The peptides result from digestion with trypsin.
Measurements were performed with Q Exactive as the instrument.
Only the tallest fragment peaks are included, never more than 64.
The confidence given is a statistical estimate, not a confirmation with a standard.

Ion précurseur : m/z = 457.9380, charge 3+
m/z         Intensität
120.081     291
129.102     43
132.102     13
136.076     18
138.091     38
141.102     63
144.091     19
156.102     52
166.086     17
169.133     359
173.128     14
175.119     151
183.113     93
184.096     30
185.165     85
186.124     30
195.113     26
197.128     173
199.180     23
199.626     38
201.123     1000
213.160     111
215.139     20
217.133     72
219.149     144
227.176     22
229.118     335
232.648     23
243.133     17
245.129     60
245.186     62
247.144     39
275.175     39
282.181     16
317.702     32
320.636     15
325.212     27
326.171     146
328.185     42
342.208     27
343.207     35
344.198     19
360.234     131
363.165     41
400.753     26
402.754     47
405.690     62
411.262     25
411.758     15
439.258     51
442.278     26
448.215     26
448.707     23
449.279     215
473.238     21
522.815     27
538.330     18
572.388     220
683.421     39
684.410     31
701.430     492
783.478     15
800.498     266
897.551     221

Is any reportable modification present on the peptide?
No, nothing to report.

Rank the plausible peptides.
DLVFPVEIVGKR
Reliability: almost certain

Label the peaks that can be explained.
175.119 -> y1, 360.234 -> y3, 572.388 -> y5, 701.430 -> y6, 800.498 -> y7, 400.753 -> y7++, 897.551 -> y8, 449.279 -> y8++, 522.815 -> y9++, 229.118 -> b2, 328.185 -> b3, 343.207 -> y3-NH3, 442.278 -> y4-NH3, 683.421 -> y6-H2O, 684.410 -> y6-NH3, 783.478 -> y7-NH3, 201.123 -> a2, 169.133 -> internal PV-CO, 185.165 -> internal LV-CO, 186.124 -> internal GK, 197.128 -> internal PV, 213.160 -> internal LV, 215.139 -> internal EI-CO, 217.133 -> internal FP-CO, 219.149 -> internal VF-CO, 243.133 -> internal EI, 245.129 -> internal FP, 247.144 -> internal VF, 326.171 -> internal PVE, 344.198 -> internal VFP, 439.258 -> internal PVEI, 473.238 -> internal FPVE, 120.081 -> imm F

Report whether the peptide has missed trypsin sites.
Number missed: 1, directly after K11.

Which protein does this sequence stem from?
40S ribosomal protein S7 (AA0117_g4813, A0A177DCQ1, Alternaria alternata), residues 138 to 149.